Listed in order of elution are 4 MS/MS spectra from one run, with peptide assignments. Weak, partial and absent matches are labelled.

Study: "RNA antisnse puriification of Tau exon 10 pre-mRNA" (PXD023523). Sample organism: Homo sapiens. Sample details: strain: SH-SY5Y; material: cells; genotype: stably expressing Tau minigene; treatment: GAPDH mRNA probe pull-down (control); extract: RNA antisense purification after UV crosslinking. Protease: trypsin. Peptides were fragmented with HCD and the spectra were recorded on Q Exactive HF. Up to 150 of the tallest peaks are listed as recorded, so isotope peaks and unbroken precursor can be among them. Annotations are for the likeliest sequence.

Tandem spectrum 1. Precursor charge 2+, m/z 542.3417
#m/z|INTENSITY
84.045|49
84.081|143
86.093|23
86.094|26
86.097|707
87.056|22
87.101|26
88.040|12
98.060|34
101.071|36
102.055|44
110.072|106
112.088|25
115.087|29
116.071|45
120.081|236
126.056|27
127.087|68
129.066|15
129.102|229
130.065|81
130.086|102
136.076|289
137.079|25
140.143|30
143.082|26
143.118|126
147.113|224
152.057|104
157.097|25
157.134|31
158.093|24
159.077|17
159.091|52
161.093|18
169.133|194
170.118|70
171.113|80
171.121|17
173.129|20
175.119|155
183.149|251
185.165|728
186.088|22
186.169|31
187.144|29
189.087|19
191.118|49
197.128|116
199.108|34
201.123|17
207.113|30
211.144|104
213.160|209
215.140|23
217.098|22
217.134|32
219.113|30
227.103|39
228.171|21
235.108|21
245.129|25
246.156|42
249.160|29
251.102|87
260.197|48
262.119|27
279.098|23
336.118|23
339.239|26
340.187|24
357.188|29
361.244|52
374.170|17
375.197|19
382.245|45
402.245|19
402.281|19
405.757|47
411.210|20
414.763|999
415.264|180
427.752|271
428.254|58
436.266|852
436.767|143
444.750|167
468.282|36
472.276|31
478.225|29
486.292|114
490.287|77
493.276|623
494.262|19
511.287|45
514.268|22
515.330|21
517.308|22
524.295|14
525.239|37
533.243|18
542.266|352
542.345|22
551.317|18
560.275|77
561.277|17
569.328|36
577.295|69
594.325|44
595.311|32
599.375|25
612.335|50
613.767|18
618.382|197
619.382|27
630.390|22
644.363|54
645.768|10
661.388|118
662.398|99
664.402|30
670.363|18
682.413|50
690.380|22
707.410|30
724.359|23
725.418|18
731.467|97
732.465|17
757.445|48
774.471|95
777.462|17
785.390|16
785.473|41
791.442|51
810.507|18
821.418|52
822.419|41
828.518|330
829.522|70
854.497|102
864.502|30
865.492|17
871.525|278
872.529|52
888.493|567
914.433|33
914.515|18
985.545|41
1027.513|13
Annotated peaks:
- y1, 147.113
- y2, 260.197
- y3, 361.244
- y4, 490.287
- y5, 661.388
- y6, 774.471
- y7, 871.525
- y7 2+, 436.266
- b2, 213.160
- y1-H2O, 129.102
- y1-NH3, 130.086
- y4-H2O, 472.276
- y5-NH3, 644.363
- y6-NH3, 757.445
- y7-NH3, 854.497
- y7-NH3 2+, 427.752
- a2, 185.165
- precursor 2+, 542.345
- int PLK[+43.0058], 382.245
- int PLK[+43.0058]E, 511.287
- int PLK[+43.0058]ET, 612.335
- int PLK[+43.0058]ETI, 725.418
- E-H2O immonium, 84.045
- K-NH3 immonium, 84.081
- L/I immonium, 86.097
- E immonium, 102.055
- L/I immonium M+1, 87.101
- a2 M+1, 186.169
- y7-NH3 2+ M+1, 428.254
- y7 2+ M+1, 436.767
- y5 M+1, 662.398
- y7 M+1, 872.529
Top candidate: LVPLK[+43.0058]ETIK
How sure: probable
PTMs: carbamylation on K5
Calculated mass: 1082.6699 Da
Matched intensity: 38%

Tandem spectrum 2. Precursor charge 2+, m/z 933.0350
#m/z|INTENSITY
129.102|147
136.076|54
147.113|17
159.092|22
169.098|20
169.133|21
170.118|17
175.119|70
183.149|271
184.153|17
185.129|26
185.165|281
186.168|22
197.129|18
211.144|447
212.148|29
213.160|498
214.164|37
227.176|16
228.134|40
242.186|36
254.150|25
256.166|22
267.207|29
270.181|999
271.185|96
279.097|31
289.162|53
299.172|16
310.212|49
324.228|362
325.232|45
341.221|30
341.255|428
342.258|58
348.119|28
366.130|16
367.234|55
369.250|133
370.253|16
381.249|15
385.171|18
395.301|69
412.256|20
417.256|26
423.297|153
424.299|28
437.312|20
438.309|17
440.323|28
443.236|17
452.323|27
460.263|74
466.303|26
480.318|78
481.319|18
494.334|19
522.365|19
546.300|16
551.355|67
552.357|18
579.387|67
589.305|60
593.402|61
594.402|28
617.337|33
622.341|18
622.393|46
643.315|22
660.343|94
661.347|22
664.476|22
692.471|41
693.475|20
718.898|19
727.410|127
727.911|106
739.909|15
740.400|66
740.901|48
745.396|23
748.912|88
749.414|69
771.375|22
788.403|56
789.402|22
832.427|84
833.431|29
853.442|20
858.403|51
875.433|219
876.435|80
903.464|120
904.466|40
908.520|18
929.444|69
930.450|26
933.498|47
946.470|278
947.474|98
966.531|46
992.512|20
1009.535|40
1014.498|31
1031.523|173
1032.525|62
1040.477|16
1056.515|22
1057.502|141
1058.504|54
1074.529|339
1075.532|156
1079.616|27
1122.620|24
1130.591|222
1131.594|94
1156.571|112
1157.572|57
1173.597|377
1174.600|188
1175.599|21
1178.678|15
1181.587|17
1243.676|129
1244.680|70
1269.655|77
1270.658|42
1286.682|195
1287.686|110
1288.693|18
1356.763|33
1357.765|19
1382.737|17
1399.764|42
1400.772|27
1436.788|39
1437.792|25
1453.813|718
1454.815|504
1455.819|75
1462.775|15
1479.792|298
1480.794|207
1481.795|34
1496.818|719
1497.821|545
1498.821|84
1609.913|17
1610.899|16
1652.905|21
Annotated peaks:
- y1, 175.119
- y2, 289.162
- y3, 460.263
- y4, 589.305
- y5, 660.343
- y6, 788.403
- y7, 875.433
- y8, 946.470
- y9, 1074.529
- y10, 1173.597
- y11, 1286.682
- y12, 1399.764
- y13, 1496.818
- y13 2+, 748.912
- y15, 1652.905
- b2, 213.160
- b3, 270.181
- b4, 369.250
- b5, 466.303
- b6, 579.387
- b7, 692.471
- y3-NH3, 443.236
- y5-NH3, 643.315
- y6-NH3, 771.375
- y7-NH3, 858.403
- y8-NH3, 929.444
- y9-H2O, 1056.515
- y9-NH3, 1057.502
- y10-NH3, 1156.571
- y11-NH3, 1269.655
- y12-NH3, 1382.737
- y13-NH3, 1479.792
- y13-H2O 2+, 739.909
- y13-NH3 2+, 740.400
- a2, 185.165
- a3, 242.186
- a4, 341.255
- a5, 438.309
- a7, 664.476
- int VP-CO, 169.133
- int PI-CO, 183.149
- int VP, 197.129
- int PI, 211.144
- int II, 227.176
- int VQ, 228.134
- int GVP, 254.150
- int VQA, 299.172
- int VPI, 310.212
- int PII, 324.228
- int IVQ, 341.221
- int LGVP, 367.234
- int IVQA, 412.256
- int VPII, 423.297
- int PIIVQ, 551.355
- int PIIVQA, 622.393
- int PI-CO M+1, 184.153
- a2 M+1, 186.168
- int PI M+1, 212.148
- b2 M+1, 214.164
- b3 M+1, 271.185
- int PII M+1, 325.232
- a4 M+1, 342.258
- b4 M+1, 370.253
- int VPII M+1, 424.299
- int PIIVQ M+1, 552.357
- y5 M+1, 661.347
- b7 M+1, 693.475
- y13-NH3 2+ M+1, 740.901
- y13 2+ M+1, 749.414
- y6 M+1, 789.402
- y7 M+1, 876.435
- y8-NH3 M+1, 930.450
- y8 M+1, 947.474
- y9-NH3 M+1, 1058.504
- y9 M+1, 1075.532
- y10-NH3 M+1, 1157.572
- y10 M+1, 1174.600
- y10 M+2, 1175.599
- y11-NH3 M+1, 1270.658
- y11 M+1, 1287.686
- y11 M+2, 1288.693
- y12 M+1, 1400.772
- y13-NH3 M+1, 1480.794
- y13-NH3 M+2, 1481.795
- y13 M+1, 1497.821
- y13 M+2, 1498.821
Top candidate: VLGVPIIVQASQAEK[+43.0058]NR
How sure: probable
PTMs: carbamylation on K15
Calculated mass: 1864.0530 Da
Matched intensity: 72%

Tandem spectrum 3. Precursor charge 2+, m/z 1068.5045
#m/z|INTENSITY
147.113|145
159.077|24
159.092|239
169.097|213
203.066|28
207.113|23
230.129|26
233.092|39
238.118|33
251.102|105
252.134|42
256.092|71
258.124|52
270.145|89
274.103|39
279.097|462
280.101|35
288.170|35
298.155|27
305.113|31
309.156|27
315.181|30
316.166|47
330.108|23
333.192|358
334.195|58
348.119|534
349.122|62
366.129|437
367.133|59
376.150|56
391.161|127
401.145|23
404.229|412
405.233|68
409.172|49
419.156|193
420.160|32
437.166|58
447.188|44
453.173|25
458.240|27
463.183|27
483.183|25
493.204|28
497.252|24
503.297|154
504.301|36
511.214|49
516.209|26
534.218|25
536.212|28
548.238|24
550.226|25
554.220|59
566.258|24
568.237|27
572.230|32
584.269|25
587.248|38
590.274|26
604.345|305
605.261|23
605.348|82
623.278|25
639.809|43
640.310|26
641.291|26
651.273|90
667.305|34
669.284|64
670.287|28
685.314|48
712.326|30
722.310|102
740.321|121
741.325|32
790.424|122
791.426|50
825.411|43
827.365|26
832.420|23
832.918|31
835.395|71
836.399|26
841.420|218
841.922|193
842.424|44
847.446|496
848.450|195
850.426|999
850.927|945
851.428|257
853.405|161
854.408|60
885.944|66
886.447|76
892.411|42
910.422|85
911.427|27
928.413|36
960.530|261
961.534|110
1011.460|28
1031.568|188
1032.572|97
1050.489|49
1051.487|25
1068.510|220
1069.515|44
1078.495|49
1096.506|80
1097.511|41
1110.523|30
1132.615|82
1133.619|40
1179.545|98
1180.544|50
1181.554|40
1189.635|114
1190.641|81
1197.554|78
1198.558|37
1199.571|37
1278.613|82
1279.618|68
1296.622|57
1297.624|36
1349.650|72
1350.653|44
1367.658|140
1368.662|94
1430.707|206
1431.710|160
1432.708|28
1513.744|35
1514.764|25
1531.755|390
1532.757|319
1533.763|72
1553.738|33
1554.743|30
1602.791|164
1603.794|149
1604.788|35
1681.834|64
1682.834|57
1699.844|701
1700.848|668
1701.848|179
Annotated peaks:
- y1, 147.113
- y2, 333.192
- y3, 404.229
- y4, 503.297
- y5, 604.345
- y6, 790.424
- y7, 847.446
- y8, 960.530
- y9, 1031.568
- y10, 1132.615
- y11, 1189.635
- y14, 1430.707
- y15, 1531.755
- y16, 1602.791
- y17, 1699.844
- y17 2+, 850.426
- y18 2+, 885.944
- b2, 279.097
- b3, 366.129
- b4, 437.166
- b5, 534.218
- b6, 605.261
- y2-H2O, 315.181
- y2-NH3, 316.166
- y15-H2O, 1513.744
- y17-H2O, 1681.834
- y17-H2O 2+, 841.420
- b3-H2O, 348.119
- b4-H2O, 419.156
- b5-H2O, 516.209
- b6-H2O, 587.248
- a2, 251.102
- a4, 409.172
- precursor 2+, 1068.510
- int SA, 159.077
- int AP, 169.097
- int DS, 203.066
- int AW-CO, 230.129
- int PAT-H2O, 252.134
- int TD[-18.0106]G, 256.092
- int AW, 258.124
- int PAT, 270.145
- int DSA, 274.103
- int LGWT, 458.240
- int PATD[-18.0106]GS, 511.214
- W immonium, 159.092
- b2 M+1, 280.101
- y2 M+1, 334.195
- b3-H2O M+1, 349.122
- b3 M+1, 367.133
- y3 M+1, 405.233
- b4-H2O M+1, 420.160
- y4 M+1, 504.301
- y5 M+1, 605.348
- y6 M+1, 791.426
- y17-H2O 2+ M+1, 841.922
- y17-H2O 2+ M+2, 842.424
- y7 M+1, 848.450
- y17 2+ M+1, 850.927
- y17 2+ M+2, 851.428
- y18 2+ M+1, 886.447
- y8 M+1, 961.534
- y9 M+1, 1032.572
- y10 M+1, 1133.619
- y11 M+1, 1190.641
- y14 M+1, 1431.710
- y14 M+2, 1432.708
- y15 M+1, 1532.757
- y15 M+2, 1533.763
- y16 M+1, 1603.794
- y16 M+2, 1604.788
- y17-H2O M+1, 1682.834
- y17 M+1, 1700.848
- y17 M+2, 1701.848
Top candidate: YDSAPATD[-18.0106]GSGTALGWTVAWK
How sure: possible
Lower-ranked matches: YDSAPATDGS[-18.0106]GTALGWTVAWK (unlikely)
Localization is not certain.

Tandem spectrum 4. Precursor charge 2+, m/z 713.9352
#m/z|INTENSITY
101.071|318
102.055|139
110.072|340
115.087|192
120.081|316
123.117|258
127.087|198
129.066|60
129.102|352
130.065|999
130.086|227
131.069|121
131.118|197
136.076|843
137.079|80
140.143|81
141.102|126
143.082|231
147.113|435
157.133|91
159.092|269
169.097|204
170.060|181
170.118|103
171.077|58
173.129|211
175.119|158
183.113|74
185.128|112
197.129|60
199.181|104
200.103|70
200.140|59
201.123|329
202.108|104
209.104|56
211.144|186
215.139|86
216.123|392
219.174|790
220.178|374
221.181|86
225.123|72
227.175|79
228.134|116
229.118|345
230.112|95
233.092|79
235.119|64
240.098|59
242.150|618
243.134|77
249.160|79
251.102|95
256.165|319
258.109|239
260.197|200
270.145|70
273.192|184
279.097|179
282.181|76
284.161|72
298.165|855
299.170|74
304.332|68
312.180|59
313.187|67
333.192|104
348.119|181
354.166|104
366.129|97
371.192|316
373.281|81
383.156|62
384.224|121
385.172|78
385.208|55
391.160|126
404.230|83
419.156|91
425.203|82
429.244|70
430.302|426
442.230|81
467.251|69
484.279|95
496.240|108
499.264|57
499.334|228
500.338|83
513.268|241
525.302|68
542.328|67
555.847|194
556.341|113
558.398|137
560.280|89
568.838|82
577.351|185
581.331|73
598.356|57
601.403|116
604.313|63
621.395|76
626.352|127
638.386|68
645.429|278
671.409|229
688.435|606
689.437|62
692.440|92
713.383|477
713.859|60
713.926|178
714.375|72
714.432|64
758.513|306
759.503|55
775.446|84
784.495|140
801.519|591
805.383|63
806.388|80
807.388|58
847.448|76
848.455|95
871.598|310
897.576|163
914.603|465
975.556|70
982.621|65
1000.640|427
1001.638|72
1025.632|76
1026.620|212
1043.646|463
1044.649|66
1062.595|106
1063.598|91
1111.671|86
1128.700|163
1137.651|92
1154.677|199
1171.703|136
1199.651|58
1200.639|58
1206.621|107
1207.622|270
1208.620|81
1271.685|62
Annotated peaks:
- y1, 147.113
- y2, 260.197
- y3, 373.281
- y4, 430.302
- y5, 601.403
- y6, 688.435
- y7, 801.519
- y8, 914.603
- y9, 1043.646
- y10, 1171.703
- b2, 143.082
- b3, 256.165
- b4, 384.224
- b5, 513.268
- b6, 626.352
- y1-H2O, 129.102
- y1-NH3, 130.086
- y6-NH3, 671.409
- y7-NH3, 784.495
- y8-NH3, 897.576
- y9-H2O, 1025.632
- y9-NH3, 1026.620
- y10-NH3, 1154.677
- y10-H2O 2+, 577.351
- b5-NH3, 496.240
- a2, 115.087
- a6, 598.356
- int ALQ, 313.187
- int LQE, 371.192
- int LSK[+43.0058]G, 429.244
- int ALQE, 442.230
- int LQEL, 484.279
- Q immonium, 101.071
- E immonium, 102.055
- y6 M+1, 689.437
- y9 M+1, 1044.649
Top candidate: AALQELLSK[+43.0058]GLIK
How sure: probable
PTMs: carbamylation on K9
Calculated mass: 1425.8555 Da
Matched intensity: 30%